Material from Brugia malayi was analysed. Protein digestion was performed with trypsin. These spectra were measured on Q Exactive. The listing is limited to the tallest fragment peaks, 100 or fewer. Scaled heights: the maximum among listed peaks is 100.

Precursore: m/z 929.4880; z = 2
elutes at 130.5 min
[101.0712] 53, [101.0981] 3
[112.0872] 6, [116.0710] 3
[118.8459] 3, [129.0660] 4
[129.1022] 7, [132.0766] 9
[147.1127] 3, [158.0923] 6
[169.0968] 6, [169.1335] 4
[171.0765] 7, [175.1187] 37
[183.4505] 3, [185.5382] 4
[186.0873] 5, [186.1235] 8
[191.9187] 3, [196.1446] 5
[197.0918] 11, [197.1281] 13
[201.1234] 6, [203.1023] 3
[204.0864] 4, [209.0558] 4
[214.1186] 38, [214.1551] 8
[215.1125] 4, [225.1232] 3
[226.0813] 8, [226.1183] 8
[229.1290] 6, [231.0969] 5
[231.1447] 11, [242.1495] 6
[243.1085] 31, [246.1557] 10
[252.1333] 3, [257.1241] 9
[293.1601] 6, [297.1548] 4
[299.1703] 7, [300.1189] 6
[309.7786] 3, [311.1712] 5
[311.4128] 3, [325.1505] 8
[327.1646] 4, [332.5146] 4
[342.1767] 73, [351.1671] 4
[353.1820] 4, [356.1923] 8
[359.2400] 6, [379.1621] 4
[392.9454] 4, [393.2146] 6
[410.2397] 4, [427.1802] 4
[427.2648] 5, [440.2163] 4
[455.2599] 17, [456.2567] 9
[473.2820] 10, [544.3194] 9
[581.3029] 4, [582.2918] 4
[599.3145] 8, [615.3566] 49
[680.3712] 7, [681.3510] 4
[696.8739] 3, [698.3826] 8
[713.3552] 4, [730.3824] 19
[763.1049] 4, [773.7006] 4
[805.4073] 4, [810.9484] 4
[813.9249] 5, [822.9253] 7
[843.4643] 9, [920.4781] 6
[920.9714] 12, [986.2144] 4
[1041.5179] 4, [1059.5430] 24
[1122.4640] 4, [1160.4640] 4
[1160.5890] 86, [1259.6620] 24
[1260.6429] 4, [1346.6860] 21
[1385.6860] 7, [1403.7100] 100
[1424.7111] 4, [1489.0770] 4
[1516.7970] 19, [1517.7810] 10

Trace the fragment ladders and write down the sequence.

The precursor at m/z 929.4880, charge 2+, has a neutral mass of 1856.961 Da.

From a start of water plus a proton (19.018), the y ions read from the C-terminal end:
y1 175.1187: +156.1009 = R
y2 246.1557: +71.0370 = A
y3 359.2400: +113.0843 = L/I
y4 473.2820: +114.0420 = N
y5 544.3194: +71.0374 = A
y6 615.3566: +71.0372 = A
y7 730.3824: +115.0258 = D
y8 843.4643: +113.0819 = L/I
y10 1059.5430: +216.0787 = a gap that could be D + T, or E + S
y11 1160.5890: +101.0460 = T
y12 1259.6620: +99.0730 = V
y13 1346.6860: +87.0240 = S
y14 1403.7100: +57.0240 = G
y15 1516.7970: +113.0870 = L/I
The whole peptide (MH+) lies 341.17 above the last y ion, matching a gap, not read here

Beginning at a proton (1.007), read the b ions from the N-terminus:
b2 214.1186: +213.1113 = a gap that could be G + R, or N + V
b3 342.1767: +128.0581 = Q
b4 455.2599: +113.0832 = L/I
b6 599.3145: +144.0546 = a gap that could be G + S
b7 698.3826: +99.0681 = V
b? 1385.6860: +687.3034 = a gap, not read here

What the steps support is (213.1113 Da)QLGSVT(216.0787 Da)LDAANLAR; they leave the rest open. Each L may be isoleucine.

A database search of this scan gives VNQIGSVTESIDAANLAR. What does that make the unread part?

213.1113 = VN (calculated 213.111)
216.0787 = ES (calculated 216.075)
Its calculated mass is 1856.959 Da, and the precursor gives 1856.961.

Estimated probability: 99%
Peak annotations:
175.1187 → y(1)+
246.1557 → y(2)+
359.2400 → y(3)+
473.2820 → y(4)+
544.3194 → y(5)+
615.3566 → y(6)+
730.3824 → y(7)+
843.4643 → y(8)+
1059.5430 → y(10)+
1160.5890 → y(11)+
1259.6620 → y(12)+
1346.6860 → y(13)+
1403.7100 → y(14)+
1516.7970 → y(15)+
822.9253 → y(16)++
214.1186 → b(2)+
342.1767 → b(3)+
455.2599 → b(4)+
599.3145 → b(6)+
698.3826 → b(7)+
1385.6860 → b(14)+
158.0923 → y(1)-NH3+
229.1290 → y(2)-NH3+
456.2567 → y(4)-NH3+
713.3552 → y(7)-NH3+
813.9249 → y(16)-H2O++
197.0918 → b(2)-NH3+
325.1505 → b(3)-NH3+
581.3029 → b(6)-H2O+
582.2918 → b(6)-NH3+
680.3712 → b(7)-H2O+
681.3510 → b(7)-NH3+
186.1235 → a(2)+
427.2648 → a(4)+
920.4781 → prec-H2O++
920.9714 → prec-NH3++
186.0873 → int(AN)
201.1234 → int(VT)
203.1023 → int(TE-CO)
214.1551 → int(QI-CO)
215.1125 → int(NQ-CO)
231.0969 → int(TE)
242.1495 → int(QI)
243.1085 → int(NQ)
257.1241 → int(AAN)
299.1703 → int(QIG)
356.1923 → int(NQI)
101.0712 → Q immonium
112.0872 → R-NH3 immonium